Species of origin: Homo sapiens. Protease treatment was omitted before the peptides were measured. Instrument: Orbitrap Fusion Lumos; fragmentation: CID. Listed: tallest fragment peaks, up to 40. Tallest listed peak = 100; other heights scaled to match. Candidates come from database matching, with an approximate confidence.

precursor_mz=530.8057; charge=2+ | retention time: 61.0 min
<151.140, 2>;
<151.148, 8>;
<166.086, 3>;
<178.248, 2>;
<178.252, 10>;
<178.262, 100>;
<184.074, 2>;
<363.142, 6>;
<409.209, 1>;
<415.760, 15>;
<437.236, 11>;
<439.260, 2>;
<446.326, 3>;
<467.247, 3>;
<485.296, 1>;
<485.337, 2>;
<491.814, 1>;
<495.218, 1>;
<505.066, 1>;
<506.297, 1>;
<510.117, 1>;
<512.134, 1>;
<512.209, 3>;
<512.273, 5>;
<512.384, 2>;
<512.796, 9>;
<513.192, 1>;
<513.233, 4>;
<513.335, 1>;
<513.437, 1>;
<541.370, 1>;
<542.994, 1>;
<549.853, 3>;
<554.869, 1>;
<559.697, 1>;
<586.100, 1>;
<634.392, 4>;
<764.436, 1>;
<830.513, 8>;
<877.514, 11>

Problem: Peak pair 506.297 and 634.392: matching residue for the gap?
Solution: That is a gap of 128.095, so it matches lysine (K) (residue mass 128.095).

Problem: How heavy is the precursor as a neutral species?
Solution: The neutral mass is 1059.597 Da, from (m/z − 1.00728) × 2.

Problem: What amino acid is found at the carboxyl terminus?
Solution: Phenylalanine [F].

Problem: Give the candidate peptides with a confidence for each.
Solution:
* ETPVKINLF	99%

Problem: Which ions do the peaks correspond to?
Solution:
y1: 166.086
b4-H2O: 409.209
y7++: 415.760
b8-H2O++: 439.260
y4: 506.297
y5: 634.392
b7-H2O: 764.436
y7: 830.513
b8-H2O: 877.514

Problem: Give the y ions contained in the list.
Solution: y1, y4, y5 and y7.

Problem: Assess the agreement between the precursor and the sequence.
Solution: The deviation from the calculated m/z of 530.8055 is +0.4 ppm.

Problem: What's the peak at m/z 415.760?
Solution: m/z 415.760: y7++, the last 7 residues (PVKINLF), charge 2+.